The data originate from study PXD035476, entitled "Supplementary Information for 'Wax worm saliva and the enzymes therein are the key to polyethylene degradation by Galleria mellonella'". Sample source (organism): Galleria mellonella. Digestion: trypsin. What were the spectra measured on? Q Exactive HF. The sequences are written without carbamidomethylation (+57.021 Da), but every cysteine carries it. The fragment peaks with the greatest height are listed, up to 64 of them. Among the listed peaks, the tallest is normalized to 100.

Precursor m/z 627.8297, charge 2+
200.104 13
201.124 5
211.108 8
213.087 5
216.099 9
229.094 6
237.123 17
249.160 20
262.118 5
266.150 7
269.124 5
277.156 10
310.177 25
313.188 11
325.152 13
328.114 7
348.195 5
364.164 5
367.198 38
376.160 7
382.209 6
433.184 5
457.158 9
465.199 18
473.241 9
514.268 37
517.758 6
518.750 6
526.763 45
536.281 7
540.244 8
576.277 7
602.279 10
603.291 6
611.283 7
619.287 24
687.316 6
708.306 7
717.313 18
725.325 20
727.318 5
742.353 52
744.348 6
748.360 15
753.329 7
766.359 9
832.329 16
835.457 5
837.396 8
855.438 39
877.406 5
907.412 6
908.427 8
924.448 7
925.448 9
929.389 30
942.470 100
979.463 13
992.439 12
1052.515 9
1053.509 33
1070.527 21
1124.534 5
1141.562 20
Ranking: {"LAQSLNNFGYK": "99%"}
Mods: none
Molecular formula: C57H87N15O17
Precursor error: +3.5 ppm
Matched intensity: 57%
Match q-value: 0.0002
Protein: Serpin B8-like (LOC113512298, A0A6J1WET7)
Residues: 38-48
Neutral mass: 1253.645 Da
Residues whose order the peaks leave open: Y10-K11
Assignments: 200.104 = AQ internal; 201.124 = SL internal; 216.099 = QS internal; 229.094 = NN internal; 262.118 = NF internal; 310.177 = y2; 313.188 = b3; 367.198 = y3; 376.160 = NNF internal; 382.209 = b4-H2O; 433.184 = NNFG internal; 514.268 = y4; 526.763 = y9-H2O^2+; 611.283 = y5-NH3; 725.325 = y6-NH3; 742.353 = y6; 855.438 = y7; 925.448 = y8-NH3; 942.470 = y8; 1052.515 = y9-H2O; 1053.509 = y9-NH3; 1070.527 = y9; 1124.534 = y10-NH3; 1141.562 = y10